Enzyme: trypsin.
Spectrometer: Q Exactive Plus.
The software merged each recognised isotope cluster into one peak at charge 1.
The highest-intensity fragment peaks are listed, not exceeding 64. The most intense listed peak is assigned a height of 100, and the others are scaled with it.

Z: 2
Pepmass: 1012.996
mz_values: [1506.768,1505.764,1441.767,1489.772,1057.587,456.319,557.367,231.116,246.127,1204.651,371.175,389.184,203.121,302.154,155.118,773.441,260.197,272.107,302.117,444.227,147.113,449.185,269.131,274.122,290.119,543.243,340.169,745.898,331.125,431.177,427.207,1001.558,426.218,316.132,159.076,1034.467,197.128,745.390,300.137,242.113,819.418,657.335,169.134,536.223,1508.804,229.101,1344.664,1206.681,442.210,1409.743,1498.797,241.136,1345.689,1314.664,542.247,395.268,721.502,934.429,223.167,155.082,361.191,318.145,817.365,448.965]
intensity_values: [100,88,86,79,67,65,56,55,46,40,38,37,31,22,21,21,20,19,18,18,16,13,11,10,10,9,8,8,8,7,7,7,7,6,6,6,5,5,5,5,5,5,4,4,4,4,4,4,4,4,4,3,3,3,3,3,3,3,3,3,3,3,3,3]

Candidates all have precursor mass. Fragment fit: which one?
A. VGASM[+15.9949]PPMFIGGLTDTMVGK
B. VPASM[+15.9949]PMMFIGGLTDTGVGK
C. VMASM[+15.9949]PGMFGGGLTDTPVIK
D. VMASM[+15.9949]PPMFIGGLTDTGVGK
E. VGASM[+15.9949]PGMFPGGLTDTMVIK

VMASM[+15.9949]PGMFGGGLTDTPVIK, option C.

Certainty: 95%
Assigned peaks:
1489.772 y15
1057.587 y11
456.319 y4
557.367 y5
231.116 b2
1204.651 y12
371.175 b4-H2O
389.184 b4
203.121 a2
302.154 b3
773.441 y7
260.197 y2
272.107 int MAS-H2O
302.117 int M[+15.9949]PG
147.113 y1
290.119 int MAS
745.898 y15 2+ isotope
159.076 int AS
197.128 int PV
745.390 y15 2+
169.134 int PV-CO
536.223 b5
155.082 int PG
361.191 a4